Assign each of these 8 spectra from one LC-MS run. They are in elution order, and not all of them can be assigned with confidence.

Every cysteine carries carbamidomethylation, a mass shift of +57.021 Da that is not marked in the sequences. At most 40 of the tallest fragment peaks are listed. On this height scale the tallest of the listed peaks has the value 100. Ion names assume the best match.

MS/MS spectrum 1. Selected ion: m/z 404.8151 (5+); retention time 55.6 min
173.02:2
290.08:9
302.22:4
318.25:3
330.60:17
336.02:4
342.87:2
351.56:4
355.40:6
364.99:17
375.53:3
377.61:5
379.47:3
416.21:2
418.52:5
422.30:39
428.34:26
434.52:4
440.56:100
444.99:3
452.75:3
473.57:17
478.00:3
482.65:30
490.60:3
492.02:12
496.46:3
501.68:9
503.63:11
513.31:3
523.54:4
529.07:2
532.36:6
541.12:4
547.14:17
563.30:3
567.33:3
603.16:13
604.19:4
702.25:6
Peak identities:
y11+++	364.99
y13+++	440.56
y14+++	473.57
y10++	503.63
y11++	547.14
b5	603.16
b5 13C	604.19
b6	702.25
Sequence: DENDEVLLSGFGRKGKAKG, tentative, 60%

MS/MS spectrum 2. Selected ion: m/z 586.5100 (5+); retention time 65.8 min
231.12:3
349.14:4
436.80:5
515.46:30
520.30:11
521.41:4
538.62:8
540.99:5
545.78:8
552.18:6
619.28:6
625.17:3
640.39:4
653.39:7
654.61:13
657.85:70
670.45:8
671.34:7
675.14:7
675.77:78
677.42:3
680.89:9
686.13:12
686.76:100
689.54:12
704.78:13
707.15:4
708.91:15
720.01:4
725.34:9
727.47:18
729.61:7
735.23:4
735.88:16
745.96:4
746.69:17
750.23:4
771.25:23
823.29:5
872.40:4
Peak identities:
b2	231.12
b8++	436.80
y5	520.30
y5 13C	521.41
y6	619.28
y12++	675.77
y19+++	686.76
b19+++	689.54
b7	725.34
b20+++	727.47
y7	750.23
b8	872.40
Sequence: DDAPRAVFPSIVGRPRHHGIMVGMGQK, fairly confident, 90%
Precursor error: +0.4 ppm
Protein match: Actin (act1, P10989)
Order taken from the database: A3-V7, P9-P15, R16-G19, G23-K27

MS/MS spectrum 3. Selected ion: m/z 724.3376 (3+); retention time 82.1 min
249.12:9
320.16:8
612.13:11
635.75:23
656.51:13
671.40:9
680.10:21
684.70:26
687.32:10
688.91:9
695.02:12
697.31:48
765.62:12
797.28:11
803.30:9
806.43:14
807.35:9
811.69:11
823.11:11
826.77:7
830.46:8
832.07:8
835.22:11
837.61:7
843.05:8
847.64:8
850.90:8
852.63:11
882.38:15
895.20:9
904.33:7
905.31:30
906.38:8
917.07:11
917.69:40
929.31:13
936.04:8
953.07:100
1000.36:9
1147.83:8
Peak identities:
y2-H2O	249.12
y3-H2O	320.16
b16+++	612.13
b17+++	635.75
b14++	803.30
b7	806.43
b7 13C	807.35
y15-H2O++	847.64
b8	905.31
b8 13C	906.38
b16++	917.69
b17++	953.07
Sequence: DACIAKM(+15.99)VPSKPMCVEAFT, fairly confident, 90%
Precursor error: -1.0 ppm
Order taken from the database: D1-M7, P9-C14, V15-E16, F18-T19

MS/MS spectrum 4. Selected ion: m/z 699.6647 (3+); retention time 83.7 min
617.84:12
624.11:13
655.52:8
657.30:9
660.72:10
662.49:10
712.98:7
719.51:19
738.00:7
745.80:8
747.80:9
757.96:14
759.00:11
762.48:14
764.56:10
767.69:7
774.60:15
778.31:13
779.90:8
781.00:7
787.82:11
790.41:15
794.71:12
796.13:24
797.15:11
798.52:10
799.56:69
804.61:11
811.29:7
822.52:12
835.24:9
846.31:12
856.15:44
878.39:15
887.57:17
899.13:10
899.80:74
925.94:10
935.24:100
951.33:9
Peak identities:
y12++	719.51
y13++	799.56
y6	804.61
y14++	856.15
y15++	899.80
y16++	935.24
Sequence: DLASLCSEAAM(+15.99)QQIREKM, leaning, 65% or DLASLCSEAAMQQIREKM(+15.99), doubtful, 25%
Positional isomers that this scan does not fully resolve.
Protein match: Cell division cycle protein 48 (cdc48, Q9P3A7)

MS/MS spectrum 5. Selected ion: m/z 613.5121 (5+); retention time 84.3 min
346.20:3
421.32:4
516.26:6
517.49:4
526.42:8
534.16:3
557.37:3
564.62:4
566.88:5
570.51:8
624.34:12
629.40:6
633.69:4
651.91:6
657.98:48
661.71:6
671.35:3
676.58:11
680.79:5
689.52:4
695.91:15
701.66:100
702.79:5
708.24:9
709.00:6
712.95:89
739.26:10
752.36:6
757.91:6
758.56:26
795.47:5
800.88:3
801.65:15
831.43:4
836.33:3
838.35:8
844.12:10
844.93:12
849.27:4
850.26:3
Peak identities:
b3-H2O	346.20
b4	421.32
b5	534.16
y18+++	624.34
y19+++	657.98
y20+++	701.66
y21+++ or b21-H2O+++	739.26
b8	849.27
Sequence: DTFGIEEGLMTTVHATTATQKTVDGPSKK, fairly confident, 90%
Precursor error: +0.4 ppm
Order taken from the database: D1-G4, E6-G8, T12-K29

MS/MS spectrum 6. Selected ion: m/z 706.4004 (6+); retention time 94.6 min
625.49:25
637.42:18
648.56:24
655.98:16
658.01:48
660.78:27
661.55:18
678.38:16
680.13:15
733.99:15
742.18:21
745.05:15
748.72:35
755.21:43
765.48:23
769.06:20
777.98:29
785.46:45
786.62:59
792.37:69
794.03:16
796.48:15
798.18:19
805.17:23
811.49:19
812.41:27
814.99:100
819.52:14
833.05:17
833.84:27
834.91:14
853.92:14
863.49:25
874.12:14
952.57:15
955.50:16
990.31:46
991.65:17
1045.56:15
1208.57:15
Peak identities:
y14++	748.72
y21+++	755.21
b7	785.46
y15++	798.18
y7	819.52
y9	990.31
b9	1045.56
b10	1208.57
Sequence: DTAERVLPYYKSTIVPHILKGEKVLIAAHGNSLRALIM(+15.99), fairly confident, 90%
Precursor error: +1.9 ppm
Protein match: Phosphoglycerate mutase (gpm1, P36623)
Order taken from the database: D1-L7, P8-Y9, K11-H17, I18-K23, L25-H29, G30-N31, S32-M38

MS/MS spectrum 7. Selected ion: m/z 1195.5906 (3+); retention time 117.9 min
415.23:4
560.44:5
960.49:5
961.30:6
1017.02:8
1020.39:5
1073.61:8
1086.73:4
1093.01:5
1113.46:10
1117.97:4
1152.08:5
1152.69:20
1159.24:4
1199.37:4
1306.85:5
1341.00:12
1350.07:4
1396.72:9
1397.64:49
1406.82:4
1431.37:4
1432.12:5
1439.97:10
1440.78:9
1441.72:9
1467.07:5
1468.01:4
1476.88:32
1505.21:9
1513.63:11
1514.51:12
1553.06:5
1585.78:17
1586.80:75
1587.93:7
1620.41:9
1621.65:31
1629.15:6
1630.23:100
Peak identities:
y4	415.23
b19++	1017.02
b20++ or y11-H2O	1073.61
b31+++	1086.73
b33+++	1152.08
b22++	1199.37
b26++	1396.72
b27-H2O++	1431.37
y14 or b27++	1439.97
y29++	1513.63
b30++	1585.78
b31-H2O++	1620.41
b31++	1629.15
Sequence: DSKNDPPMGCASFTAQVIILNHPGQISAGYSPVL, tentative, 60%

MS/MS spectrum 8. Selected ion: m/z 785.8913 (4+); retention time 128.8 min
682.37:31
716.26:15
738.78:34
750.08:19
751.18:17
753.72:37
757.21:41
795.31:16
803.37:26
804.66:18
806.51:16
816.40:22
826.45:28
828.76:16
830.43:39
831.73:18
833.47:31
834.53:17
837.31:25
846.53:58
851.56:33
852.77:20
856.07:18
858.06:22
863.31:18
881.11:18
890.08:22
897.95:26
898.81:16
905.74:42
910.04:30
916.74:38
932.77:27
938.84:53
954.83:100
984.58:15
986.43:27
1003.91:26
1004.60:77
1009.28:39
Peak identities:
b8	816.40
y16++	833.47
b16++	851.56
y17++	890.08
Sequence: DPPMGCASFTAQVIILNHPGQISAGYSPVL, tentative, 60%

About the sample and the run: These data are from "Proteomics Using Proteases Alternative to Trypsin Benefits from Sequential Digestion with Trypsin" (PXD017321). organism=Schizosaccharomyces pombe OY26. Cells lysed in RIPA with protease inhibitors, short in-gel run on 4-12% Bis-Tris gel, reduction/alkylation, in-gel digestion (AspN or GluC, 16 h), C18 StageTip desalting; nanoLC C18 110 min gradient, Orbitrap Elite, top-20 CID in ion trap. Proteins were proteolysed with Asp-N. Acquisition details: instrument LTQ Orbitrap Elite, fragmentation CID. MS2 resolution: low (0.5 m/z tolerance).